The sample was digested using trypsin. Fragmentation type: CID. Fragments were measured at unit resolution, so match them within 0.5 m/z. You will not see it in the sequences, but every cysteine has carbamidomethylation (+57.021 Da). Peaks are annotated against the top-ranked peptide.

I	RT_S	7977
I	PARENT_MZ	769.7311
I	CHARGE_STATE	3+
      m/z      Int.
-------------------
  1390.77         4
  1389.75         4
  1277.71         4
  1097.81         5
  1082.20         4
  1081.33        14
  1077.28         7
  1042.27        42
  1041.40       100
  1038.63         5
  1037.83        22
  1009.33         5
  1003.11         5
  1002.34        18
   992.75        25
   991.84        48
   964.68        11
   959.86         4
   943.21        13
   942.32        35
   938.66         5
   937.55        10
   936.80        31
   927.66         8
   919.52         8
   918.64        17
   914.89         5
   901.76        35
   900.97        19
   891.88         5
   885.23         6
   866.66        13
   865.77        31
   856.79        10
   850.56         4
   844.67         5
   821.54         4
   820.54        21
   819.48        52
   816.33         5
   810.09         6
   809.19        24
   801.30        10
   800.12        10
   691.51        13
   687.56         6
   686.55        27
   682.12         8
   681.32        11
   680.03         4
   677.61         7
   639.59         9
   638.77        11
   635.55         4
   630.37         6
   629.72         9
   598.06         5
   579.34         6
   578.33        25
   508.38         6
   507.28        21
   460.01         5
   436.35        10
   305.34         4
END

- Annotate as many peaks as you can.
  305.34	y(3)
436.35	y(4)
507.28	y(5)
578.33	y(6)
691.51	y(7)
819.48	y(9)
918.64	y(10)
460.01	y(10)²⁺
638.77	b(11)²⁺
1389.75	b(12)
809.19	b(15)²⁺
865.77	b(16)²⁺
900.97	b(17)²⁺
936.80	b(18)²⁺
1002.34	b(19)²⁺
1037.83	b(20)²⁺
1081.33	b(21)²⁺
850.56	y(17)-H2O²⁺
686.55	b(12)-H2O²⁺
800.12	b(15)-H2O²⁺
927.66	b(18)-H2O²⁺
508.38	y(5)+i
579.34	y(6)+i
820.54	y(9)+i
919.52	y(10)+i
1390.77	b(12)+i

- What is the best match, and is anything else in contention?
  SLLFEEHEGSFLVGALAAMASK
Confidence: 0.99

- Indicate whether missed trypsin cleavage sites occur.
  Zero.

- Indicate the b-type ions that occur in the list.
  b11, b12, b15, b16, b17, b18, b19, b20 and b21.

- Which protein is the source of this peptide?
  ABC transporter substrate-binding protein (AZI87_08965, A0A162H5Q0, Bdellovibrio bacteriovorus), residues 121 to 142 (other genes whose proteins hold it: 2).